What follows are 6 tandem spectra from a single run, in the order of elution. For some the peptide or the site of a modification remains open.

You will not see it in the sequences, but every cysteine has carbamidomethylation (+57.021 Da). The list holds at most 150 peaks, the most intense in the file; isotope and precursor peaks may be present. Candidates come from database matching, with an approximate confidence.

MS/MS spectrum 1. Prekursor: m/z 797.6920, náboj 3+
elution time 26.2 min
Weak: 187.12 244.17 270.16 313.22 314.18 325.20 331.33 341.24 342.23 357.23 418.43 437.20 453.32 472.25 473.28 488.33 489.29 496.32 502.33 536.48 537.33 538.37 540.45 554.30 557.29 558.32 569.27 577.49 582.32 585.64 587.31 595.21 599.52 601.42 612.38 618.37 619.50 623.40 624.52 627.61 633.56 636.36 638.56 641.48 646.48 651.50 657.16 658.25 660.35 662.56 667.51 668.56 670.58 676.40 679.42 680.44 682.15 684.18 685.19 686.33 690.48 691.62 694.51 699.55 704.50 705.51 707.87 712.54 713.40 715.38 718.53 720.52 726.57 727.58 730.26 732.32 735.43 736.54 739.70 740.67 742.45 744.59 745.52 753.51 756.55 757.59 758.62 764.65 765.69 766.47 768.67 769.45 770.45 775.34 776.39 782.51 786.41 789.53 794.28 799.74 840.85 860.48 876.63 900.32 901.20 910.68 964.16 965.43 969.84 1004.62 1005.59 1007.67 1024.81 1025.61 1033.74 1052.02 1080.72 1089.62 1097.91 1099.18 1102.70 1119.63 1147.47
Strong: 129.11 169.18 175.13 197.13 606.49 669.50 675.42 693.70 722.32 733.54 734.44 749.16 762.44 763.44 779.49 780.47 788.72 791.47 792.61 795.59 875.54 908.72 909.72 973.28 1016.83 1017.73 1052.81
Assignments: 175.13 (y1), 536.48 (y8^2), 722.32 (y11^2), 795.59 (y12^2), 908.72 (y14^2), 973.28 (y15^2), 1016.83 (y16^2), 1052.02 (y17^2), 187.12 (b2), 788.72 (b14^2), 1007.67 (y16-18^2), 169.18 (b2-18), 270.16 (b3-18), 341.24 (b4-18), 791.47 (p-18^3)
Matches:
1. EGTASEPEFQQDEQQEPERR isolated at M+1 | 0.95
Cleavages seen: 10 of 19 | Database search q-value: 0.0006 | Protein: Uncharacterized protein (TGME49_205390, A0A125YVT7) | Protein positions: 59-78 | Organism: Toxoplasma gondii | Order taken from the database: E1-G2, P7-E8, Q10-D12, E13-Q14, Q15-R19

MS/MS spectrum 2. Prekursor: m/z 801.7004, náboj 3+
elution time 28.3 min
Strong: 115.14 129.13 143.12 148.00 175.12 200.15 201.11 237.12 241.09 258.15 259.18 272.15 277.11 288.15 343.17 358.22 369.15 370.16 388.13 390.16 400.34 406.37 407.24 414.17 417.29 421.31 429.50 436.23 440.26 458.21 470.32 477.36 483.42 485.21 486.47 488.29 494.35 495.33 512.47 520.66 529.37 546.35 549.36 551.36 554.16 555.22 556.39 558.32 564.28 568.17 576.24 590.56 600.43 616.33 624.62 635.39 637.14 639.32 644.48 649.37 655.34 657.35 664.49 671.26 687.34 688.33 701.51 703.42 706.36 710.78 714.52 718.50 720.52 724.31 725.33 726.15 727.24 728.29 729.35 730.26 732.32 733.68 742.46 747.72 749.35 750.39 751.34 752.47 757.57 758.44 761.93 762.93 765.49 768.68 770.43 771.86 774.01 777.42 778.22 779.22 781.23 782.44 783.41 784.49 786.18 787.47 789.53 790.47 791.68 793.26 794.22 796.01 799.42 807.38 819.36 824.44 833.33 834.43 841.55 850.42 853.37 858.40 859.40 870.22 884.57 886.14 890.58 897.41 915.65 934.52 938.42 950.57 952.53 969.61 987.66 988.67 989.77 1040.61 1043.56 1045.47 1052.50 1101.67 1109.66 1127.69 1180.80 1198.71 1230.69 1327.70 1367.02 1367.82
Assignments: 175.12 (y1), 390.16 (y3), 477.36 (y4), 590.56 (y5), 718.50 (y6), 890.58 (y8), 987.66 (y9), 494.35 (y9^2), 1101.67 (y10), 1230.69 (y11), 143.12 (b2), 272.15 (b3), 343.17 (b4), 787.47 (b10), 915.65 (b11), 988.67 (y9 iso1)
Matches:
1. AAEAAGTSGAQEQENPGDQLSSQR isolated at M+1 | 0.90
Cleavages seen: 14 of 23 | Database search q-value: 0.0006 | Protein: Uncharacterized protein (TGME49_251460, S8EPB1) | Protein positions: 962-985 | Organism: Toxoplasma gondii | Order taken from the database: A5-A10, E12-Q13, G17-D18, S22-Q23

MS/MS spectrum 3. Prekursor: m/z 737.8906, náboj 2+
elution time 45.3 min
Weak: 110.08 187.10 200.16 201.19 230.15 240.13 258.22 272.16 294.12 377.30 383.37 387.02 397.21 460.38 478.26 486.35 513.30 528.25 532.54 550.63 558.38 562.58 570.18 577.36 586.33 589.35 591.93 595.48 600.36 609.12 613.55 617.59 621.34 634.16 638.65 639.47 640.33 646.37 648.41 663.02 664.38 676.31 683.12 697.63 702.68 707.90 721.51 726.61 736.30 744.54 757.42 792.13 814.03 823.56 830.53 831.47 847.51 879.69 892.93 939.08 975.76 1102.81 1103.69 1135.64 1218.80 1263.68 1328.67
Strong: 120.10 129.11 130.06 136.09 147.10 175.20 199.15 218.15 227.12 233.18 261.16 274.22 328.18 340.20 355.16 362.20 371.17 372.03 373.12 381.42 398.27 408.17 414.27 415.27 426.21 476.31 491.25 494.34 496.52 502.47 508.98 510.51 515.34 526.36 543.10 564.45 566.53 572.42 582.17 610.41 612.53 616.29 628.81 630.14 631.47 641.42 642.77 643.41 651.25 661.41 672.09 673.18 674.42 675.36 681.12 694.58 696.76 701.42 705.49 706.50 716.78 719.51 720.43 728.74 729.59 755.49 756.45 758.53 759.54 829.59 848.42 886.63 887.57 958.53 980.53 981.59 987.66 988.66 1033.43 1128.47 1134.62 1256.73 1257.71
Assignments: 147.10 (y1), 218.15 (y2), 494.34 (y4), 719.51 (y6), 187.10 (b2), 371.17 (b4), 640.33 (b6), 755.49 (b7), 980.53 (b9), 1256.73 (b11), 129.11 (y1-18), 272.16 (a3), 728.74 (p-18^2), 120.10 (Imm-F), 756.45 (b7 iso1)
Matches:
1. EGLALRDPQFEAK isolated at M+1 | 0.95
Cleavages seen: 7 of 12 | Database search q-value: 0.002 | Protein: Uncharacterized protein (TGME49_200460, S8F3X7) | Protein positions: 365-377 | Organism: Toxoplasma gondii | Order taken from the database: E1-G2, L3-A4, L5-R6, P8-Q9, F10-E11

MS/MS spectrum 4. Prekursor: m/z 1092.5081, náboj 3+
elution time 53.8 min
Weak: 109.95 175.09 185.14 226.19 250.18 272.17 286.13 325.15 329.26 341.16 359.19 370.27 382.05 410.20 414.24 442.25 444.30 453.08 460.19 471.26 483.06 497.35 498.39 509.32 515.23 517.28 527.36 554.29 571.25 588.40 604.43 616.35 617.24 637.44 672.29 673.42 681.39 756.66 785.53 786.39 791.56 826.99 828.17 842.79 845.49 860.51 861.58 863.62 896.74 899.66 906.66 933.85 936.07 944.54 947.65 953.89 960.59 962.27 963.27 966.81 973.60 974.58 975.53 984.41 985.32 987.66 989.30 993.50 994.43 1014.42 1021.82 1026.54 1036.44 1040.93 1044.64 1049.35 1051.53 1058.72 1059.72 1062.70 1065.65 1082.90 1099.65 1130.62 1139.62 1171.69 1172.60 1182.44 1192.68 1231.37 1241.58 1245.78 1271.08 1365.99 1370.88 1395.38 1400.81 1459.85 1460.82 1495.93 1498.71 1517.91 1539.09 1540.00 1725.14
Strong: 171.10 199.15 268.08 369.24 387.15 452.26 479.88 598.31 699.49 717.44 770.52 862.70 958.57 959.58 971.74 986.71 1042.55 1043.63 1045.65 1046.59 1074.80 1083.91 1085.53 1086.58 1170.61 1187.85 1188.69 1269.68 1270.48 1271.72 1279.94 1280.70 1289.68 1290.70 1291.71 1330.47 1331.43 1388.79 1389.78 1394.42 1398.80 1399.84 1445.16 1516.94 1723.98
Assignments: 175.09 (y1), 272.17 (y2), 604.43 (y6), 861.58 (y8), 958.57 (y9), 479.88 (y9^2), 1045.65 (y10), 1192.68 (y11), 1289.68 (y12), 1388.79 (y13), 1459.85 (y14), 1516.94 (y15), 899.66 (y18^2), 1139.62 (y22^2), 1279.94 (y25^2), 1445.16 (y29^2), 1495.93 (y30^2), 199.15 (b2), 286.13 (b3), 387.15 (b4), 616.35 (b7), 717.44 (b8), 944.54 (b20^2), 1042.55 (b22^2), 442.25 (y4-18), 1498.71 (y15-18), 369.24 (b4-18), 527.36 (b6-18), 598.31 (b7-18), 699.49 (b8-18), 1086.58 (p-18^3), 959.58 (y9 iso1), 1046.59 (y10 iso1), 1290.70 (y12 iso1), 1389.78 (y13 iso1), 1517.91 (y15 iso1)
Matches:
1. TPSTTGATPSPQ(deam)TSYSGHGAVPFSPPCSGTSPR | 0.60
2. TPSTTGATPSPQTSYSGHGAVPFSPPCSGTSPR isolated at M+1 | 0.25
Protein: Zinc finger (CCCH type) motif-containing protein (TGME49_218300, S8G8U4) | Protein positions: 935-967 | Organism: Toxoplasma gondii

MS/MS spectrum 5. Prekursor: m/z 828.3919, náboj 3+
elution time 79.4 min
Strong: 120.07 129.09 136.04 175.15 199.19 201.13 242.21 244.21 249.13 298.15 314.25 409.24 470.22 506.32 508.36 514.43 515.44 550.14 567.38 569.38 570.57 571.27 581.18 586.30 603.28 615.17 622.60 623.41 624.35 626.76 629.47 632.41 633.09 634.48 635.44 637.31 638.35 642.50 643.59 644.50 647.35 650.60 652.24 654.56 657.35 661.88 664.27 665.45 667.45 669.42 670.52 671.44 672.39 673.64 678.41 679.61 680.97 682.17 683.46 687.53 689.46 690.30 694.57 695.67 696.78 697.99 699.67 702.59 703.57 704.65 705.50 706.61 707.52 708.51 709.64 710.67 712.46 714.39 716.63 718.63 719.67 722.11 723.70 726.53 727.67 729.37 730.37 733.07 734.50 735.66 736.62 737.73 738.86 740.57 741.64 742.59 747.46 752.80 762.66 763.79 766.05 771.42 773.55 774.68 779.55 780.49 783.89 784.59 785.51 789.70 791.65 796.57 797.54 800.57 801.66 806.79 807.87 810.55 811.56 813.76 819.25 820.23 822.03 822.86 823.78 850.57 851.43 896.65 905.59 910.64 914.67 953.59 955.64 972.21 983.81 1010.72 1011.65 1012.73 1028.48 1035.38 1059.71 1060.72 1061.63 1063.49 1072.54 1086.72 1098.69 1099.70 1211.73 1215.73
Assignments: 175.15 (y1), 409.24 (y3), 508.36 (y4), 708.51 (y6), 779.55 (y7), 850.57 (y8), 905.59 (y16^2), 201.13 (b2), 314.25 (b3), 672.39 (b6), 136.04 (Imm-Y), 709.64 (y6 iso1), 851.43 (y8 iso1)
Matches:
1. AELETQLQDLSENCAAAEVAYR isolated at M+2 | 0.98
Cleavages seen: 9 of 21 | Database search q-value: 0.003 | Protein: Centrosome-associated protein CEP250 (CEP250, S8GH32) | Protein positions: 1401-1422 | Organism: Toxoplasma gondii | Order taken from the database: A1-E2, E4-Q6, L7-C14, A17-E18, A20-Y21

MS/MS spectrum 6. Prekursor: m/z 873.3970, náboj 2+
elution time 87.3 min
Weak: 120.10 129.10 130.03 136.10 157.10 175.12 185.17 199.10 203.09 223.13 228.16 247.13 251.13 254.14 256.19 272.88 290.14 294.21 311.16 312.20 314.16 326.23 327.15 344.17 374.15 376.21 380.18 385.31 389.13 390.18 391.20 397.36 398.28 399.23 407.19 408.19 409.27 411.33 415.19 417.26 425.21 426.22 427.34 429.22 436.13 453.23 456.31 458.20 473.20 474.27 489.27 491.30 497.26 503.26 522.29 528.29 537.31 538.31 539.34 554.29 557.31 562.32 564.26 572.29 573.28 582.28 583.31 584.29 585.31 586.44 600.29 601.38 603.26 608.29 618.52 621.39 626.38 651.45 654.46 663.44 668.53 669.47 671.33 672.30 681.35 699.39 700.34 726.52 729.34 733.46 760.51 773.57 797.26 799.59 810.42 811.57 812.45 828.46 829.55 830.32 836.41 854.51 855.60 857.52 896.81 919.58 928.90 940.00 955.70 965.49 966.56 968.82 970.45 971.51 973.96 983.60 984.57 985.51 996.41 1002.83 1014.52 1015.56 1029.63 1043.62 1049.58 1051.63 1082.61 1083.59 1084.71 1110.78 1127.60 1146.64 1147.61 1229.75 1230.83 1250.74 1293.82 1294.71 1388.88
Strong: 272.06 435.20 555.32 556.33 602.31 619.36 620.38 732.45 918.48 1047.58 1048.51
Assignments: 294.21 (y2), 408.19 (y3), 522.29 (y4), 619.36 (y5), 732.45 (y6), 918.48 (y7), 1047.58 (y8), 1146.64 (y9), 203.09 (b2), 290.14 (b3), 453.23 (b4), 600.29 (b5), 699.39 (b6), 828.46 (b7), 1014.52 (b8), 1127.60 (b9), 391.20 (y3-17), 601.38 (y5-18), 602.31 (y5-17), 185.17 (b2-18), 272.06 (b3-18), 435.20 (b4-18), 582.28 (b5-18), 681.35 (b6-18), 810.42 (b7-18), 175.12 (a2), 425.21 (a4), 572.29 (a5), 671.33 (a6), 120.10 (Imm-F), 136.10 (Imm-Y), 603.26 (y5-17 iso1), 620.38 (y5 iso1), 733.46 (y6 iso1), 919.58 (y7 iso1), 1015.56 (b8 iso1), 1147.61 (y9 iso1)
Matches:
1. N(deam)SSYFVEWIPNNM(ox)K | 0.99
Cleavages seen: 11 of 13 | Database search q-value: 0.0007 | Protein: Tubulin beta chain (P10878) | Protein positions: 337-350 | Organism: Toxoplasma gondii | Order taken from the database: N1-S2, M13-K14

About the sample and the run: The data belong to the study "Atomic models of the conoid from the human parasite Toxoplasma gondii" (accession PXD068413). The sample was sourced from Toxoplasma gondii. Enzymatic digestion was performed using trypsin. Measured on Orbitrap Eclipse. The fragment scans are low resolution (about ±0.5 m/z).